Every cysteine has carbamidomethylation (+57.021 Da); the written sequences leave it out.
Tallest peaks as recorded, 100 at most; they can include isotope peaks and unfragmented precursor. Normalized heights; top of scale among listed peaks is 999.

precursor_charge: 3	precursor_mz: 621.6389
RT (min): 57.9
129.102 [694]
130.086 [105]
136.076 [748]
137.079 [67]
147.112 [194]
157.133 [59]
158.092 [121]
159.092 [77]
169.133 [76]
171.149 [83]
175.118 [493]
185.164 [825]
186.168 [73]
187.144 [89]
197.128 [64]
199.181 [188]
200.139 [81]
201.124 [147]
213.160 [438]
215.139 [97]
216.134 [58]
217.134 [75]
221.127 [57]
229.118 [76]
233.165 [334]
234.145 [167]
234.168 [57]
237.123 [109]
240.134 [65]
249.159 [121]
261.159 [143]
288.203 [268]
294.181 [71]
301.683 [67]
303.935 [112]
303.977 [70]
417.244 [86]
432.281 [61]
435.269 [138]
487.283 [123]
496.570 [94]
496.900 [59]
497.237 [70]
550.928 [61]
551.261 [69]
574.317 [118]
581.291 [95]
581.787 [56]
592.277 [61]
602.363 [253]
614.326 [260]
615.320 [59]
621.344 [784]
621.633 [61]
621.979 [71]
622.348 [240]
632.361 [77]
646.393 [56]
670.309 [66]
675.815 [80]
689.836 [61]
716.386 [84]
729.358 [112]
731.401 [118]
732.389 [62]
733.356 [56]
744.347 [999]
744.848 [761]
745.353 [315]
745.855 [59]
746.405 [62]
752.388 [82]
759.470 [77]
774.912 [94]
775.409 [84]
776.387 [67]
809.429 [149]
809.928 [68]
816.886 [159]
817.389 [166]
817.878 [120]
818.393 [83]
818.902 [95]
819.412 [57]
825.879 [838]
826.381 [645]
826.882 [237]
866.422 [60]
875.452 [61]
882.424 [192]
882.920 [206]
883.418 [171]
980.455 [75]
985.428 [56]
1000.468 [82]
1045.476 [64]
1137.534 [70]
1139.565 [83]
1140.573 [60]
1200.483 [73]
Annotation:
- y1 +R, 175.118
- y2 +L, 288.203
- y3 +E, 417.244
- y5 +GK, 602.363
- y5 2+, 301.683
- y6 +E, 731.401
- y12 2+, 744.347
- y12 3+, 496.570
- y13 2+ +Y, 825.879
- y14 2+ +L, 882.424
- b2 +VL, 213.160
- b8, 985.428
- y1-NH3, 158.092
- a2, 185.164
- immonium Y, 136.076
- immonium Y iso1, 137.079
- a2 iso1, 186.168
- y12 3+ iso1, 496.900
- y12 3+ iso2, 497.237
- y12 2+ iso1, 744.848
- y12 2+ iso2, 745.353
- y12 2+ iso3, 745.855
- y13 2+ iso1, 826.381
- y13 2+ iso2, 826.882
- y14 2+ iso1, 882.920
- y14 2+ iso2, 883.418
Suggested sequence: VLYPNDNFFEGKELR with a sodium ion in place of a proton (+21.982 Da); the site is not settled, probable, 90%
Observed mass: 1861.895 Da

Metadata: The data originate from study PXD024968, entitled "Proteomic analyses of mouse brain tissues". The material is from Mus musculus. The enzyme used for digestion was trypsin. Measured on Q Exactive HF (HCD).